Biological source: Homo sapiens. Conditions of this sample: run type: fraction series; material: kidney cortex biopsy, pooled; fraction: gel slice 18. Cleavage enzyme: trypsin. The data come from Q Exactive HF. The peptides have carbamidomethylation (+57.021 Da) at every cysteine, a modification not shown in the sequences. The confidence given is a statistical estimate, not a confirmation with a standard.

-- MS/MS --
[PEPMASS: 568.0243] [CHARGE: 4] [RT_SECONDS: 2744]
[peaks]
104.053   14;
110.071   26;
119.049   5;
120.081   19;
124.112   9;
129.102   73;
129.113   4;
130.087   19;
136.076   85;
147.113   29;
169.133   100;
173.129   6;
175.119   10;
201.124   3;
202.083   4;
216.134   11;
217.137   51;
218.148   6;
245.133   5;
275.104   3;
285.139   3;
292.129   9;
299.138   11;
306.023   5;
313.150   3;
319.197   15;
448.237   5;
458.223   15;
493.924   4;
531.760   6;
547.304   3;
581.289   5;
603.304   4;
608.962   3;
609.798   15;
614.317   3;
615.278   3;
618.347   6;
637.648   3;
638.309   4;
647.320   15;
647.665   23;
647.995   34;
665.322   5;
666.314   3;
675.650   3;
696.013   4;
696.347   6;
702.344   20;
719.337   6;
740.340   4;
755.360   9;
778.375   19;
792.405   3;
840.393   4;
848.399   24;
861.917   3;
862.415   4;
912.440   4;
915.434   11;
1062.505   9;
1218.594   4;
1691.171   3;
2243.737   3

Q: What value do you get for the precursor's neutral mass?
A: Mass (neutral) 2268.068 Da, computed as (m/z − 1.00728) × 4.

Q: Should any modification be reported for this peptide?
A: No modification to report.

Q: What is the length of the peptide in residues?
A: Length: 20 residues.

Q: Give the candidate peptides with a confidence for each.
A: LMNSKGEYQGVFHCAVETAK
Reliability: 99%
Close rivals: none in contention

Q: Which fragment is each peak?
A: y1 = 147.113, y2 = 218.148, y3 = 319.197, y4 = 448.237, y5 = 547.304, y6 = 618.347, y7 = 778.375, y8 = 915.434, y8(2+) = 458.223, y9 = 1062.505, y9(2+) = 531.760, y10(2+) = 581.289, y11 = 1218.594, y11(2+) = 609.798, y13(2+) = 755.360, y15(2+) = 848.399, y16(2+) = 912.440, y17(3+) = 637.648, y18(3+) = 675.650, y19(3+) = 719.337, b2 = 245.133, y1-18 = 129.102, y1-17 = 130.087, y2-17 = 201.124, y12-17(2+) = 665.322, a2 = 217.137, int(NS) = 202.083, int(SK) = 216.134, int(YQ) = 292.129, imm(M) = 104.053, imm(H) = 110.071, imm(F) = 120.081, imm(Y) = 136.076

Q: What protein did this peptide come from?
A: Mitochondrial dicarboxylate carrier (SLC25A10, Q9UBX3), residues 227 to 246.

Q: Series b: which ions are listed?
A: b2.

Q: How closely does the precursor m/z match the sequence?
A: Computed m/z 568.0240, giving +0.6 ppm error.